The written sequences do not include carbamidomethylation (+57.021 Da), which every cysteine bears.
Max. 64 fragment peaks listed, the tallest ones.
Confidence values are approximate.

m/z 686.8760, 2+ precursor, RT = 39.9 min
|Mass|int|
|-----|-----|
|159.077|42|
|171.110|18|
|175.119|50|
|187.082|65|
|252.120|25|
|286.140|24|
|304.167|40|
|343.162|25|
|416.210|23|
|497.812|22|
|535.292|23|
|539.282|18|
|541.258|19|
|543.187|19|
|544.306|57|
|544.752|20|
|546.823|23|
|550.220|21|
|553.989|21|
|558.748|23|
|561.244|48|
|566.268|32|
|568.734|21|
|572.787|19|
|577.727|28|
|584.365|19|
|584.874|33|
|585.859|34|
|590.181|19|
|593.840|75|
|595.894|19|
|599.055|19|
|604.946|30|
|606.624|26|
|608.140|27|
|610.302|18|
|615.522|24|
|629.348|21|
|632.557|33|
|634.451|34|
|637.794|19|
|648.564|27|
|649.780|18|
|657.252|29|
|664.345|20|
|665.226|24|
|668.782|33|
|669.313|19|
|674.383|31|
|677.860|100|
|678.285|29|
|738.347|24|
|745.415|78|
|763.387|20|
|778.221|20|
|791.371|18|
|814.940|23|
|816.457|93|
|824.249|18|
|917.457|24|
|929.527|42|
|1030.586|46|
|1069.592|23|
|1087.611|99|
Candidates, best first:
- DAVGTLAALKEER: 0.99
Modifications: none
Elemental formula: C58H101N17O21
Theoretical neutral mass: 1371.7358 Da
Intensity explained: 43%
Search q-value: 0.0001
Source protein: SKIP/SNW domain-containing protein (TGME49_233190, A0A125YK64)
Residues: 59-71
Protein's organism: Toxoplasma gondii
Peak identities: 159.077 is a_2 | 175.119 is y_1 | 286.140 is b_3 | 304.167 is y_2 | 343.162 is b_4 | 535.292 is b_11(2+) | 539.282 is b_6-H2O | 544.306 is y_10(2+) | 593.840 is y_11(2+) | 674.383 is y_5 | 677.860 is prec-H2O(2+) | 745.415 is y_6 | 816.457 is y_7 | 929.527 is y_8 | 1030.586 is y_9 | 1069.592 is b_11 | 1087.611 is y_10

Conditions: In terms of species, the sample is from Toxoplasma gondii ME49. Conditions of this sample: extract: streptavidin enrichment of biotinylated proteins, in-gel tryptic digest. Proteins were cut into peptides with trypsin.